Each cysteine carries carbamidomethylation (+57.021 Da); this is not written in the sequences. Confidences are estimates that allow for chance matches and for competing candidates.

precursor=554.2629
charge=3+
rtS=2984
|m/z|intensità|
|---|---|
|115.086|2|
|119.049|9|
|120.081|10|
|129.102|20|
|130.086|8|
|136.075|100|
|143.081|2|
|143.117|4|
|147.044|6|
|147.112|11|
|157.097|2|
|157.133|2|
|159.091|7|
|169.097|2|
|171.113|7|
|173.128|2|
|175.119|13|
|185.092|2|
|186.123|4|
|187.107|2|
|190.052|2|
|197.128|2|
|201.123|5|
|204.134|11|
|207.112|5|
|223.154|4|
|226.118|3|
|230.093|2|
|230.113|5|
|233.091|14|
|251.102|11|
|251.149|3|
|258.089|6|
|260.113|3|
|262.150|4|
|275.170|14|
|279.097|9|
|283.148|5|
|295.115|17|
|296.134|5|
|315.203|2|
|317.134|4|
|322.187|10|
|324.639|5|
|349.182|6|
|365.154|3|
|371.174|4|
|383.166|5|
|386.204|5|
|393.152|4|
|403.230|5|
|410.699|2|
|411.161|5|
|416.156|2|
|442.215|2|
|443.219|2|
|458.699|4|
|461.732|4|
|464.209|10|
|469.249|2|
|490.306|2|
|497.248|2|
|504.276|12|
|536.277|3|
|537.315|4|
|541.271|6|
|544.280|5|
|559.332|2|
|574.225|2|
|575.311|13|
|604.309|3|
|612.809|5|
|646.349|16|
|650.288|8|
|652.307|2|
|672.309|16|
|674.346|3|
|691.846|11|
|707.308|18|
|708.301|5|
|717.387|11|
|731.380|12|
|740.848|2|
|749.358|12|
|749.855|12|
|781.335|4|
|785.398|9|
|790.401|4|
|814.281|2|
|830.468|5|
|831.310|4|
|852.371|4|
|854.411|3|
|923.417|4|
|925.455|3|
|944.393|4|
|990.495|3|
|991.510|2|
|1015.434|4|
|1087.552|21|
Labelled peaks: y(1) at 147.112; y(2) at 204.134; y(3) at 275.170; y(4) at 403.230; y(5) at 504.276; y(6) at 575.311; y(7) at 646.349; y(8) at 717.387; y(9) at 830.468; y(10) at 990.495; y(11) at 1087.552; y(11)^2 at 544.280; y(12)^2 at 612.809; y(14)^2 at 691.846; y(15)^2 at 749.358; b(2) at 279.097; b(5) at 574.225; b(7) at 831.310; b(7)^2 at 416.156; b(8) at 944.393; b(9) at 1015.434; y(1)-18 at 129.102; y(1)-17 at 130.086; y(2)-18 at 186.123; y(2)-17 at 187.107; y(4)-17 at 386.204; y(15)-17^2 at 740.848; a(2) at 251.102; internal-AA-28 at 115.086; internal-AA at 143.081; internal-PC-28 at 230.093; internal-TQ at 230.113; internal-PC at 258.089; internal-GTH at 296.134; internal-PCL at 371.174; internal-DGTH at 411.161; Y immonium at 136.075; y(15)^2 13C at 749.855
Peptide call: YDGTHPCLAAATQAGK
Confidence: 99%
Other candidates: n/a
PTMs: only the fixed ones
Formula: C70H109N21O24S
Calculated mass: 1659.7675 Da
Error: -0.4 ppm
Explained intensity: 54%
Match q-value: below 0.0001
Precursor neutral mass: 1659.767 Da
Residues whose order the peaks leave open: G3-T4

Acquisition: Species of origin: Mus musculus. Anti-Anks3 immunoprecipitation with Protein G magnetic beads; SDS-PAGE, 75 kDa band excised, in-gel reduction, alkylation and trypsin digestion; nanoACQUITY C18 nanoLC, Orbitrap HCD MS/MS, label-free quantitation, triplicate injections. Sample conditions: strain: Pkd1 flox/flox; Pax8rtTA; TetOCre; material: primary kidney cell culture; extract: anti-Anks3 immunoprecipitate, 75 kDa gel band. For digestion, trypsin was used. Acquired on Q Exactive Plus.